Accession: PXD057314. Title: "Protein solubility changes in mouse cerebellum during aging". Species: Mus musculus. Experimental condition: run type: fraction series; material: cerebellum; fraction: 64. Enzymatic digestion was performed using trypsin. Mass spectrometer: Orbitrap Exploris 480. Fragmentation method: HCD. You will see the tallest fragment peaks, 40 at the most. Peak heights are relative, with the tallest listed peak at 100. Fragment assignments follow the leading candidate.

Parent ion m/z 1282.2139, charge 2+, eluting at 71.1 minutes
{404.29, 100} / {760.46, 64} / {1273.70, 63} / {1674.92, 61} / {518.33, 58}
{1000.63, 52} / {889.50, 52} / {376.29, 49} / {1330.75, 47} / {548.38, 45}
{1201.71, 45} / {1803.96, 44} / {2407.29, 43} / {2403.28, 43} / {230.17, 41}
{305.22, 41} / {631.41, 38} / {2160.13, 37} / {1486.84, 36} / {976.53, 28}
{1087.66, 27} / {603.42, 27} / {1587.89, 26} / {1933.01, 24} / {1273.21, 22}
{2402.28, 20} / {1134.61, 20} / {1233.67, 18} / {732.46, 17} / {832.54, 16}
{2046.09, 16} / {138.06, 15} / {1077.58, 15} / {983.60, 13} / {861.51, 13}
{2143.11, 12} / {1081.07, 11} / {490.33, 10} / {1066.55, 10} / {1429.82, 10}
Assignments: cleaved tag = 305.22, a1 = 376.29, b1 = 404.29, a2 = 490.33, b2 = 518.33, y2 = 548.38, a3 = 603.42, b3 = 631.41, a4 = 732.46, b4 = 760.46, y5 = 832.54, a5 = 861.51, b5 = 889.50, b6 = 976.53, y7-NH3 = 983.60, y7 = 1000.63, b7 = 1077.58, y8 = 1087.66, b8 = 1134.61, y9 = 1201.71, b9 = 1233.67, precursor-H2O++ = 1273.21, precursor-NH3++ = 1273.70, y10 = 1330.75, y11 = 1429.82, y12 = 1486.84, y13 = 1587.89, y14 = 1674.92, y15 = 1803.96, y16 = 1933.01, y17 = 2046.09, y18-NH3 = 2143.11, y18 = 2160.13
Proposed sequence: (tmtpro)-VNLEESTGVENSPAGARPK(tmtpro)
Certainty: 99%
Alternatives: none
Elemental formula: C97[13C]14H185N27[15N]4O37
Intensity explained: 86%
Bond coverage: 14 of 18
Organism: Mus musculus
Measured neutral mass: 2562.413 Da
Residues the ladder does not order: P13-A14, G15-R17, P18-K19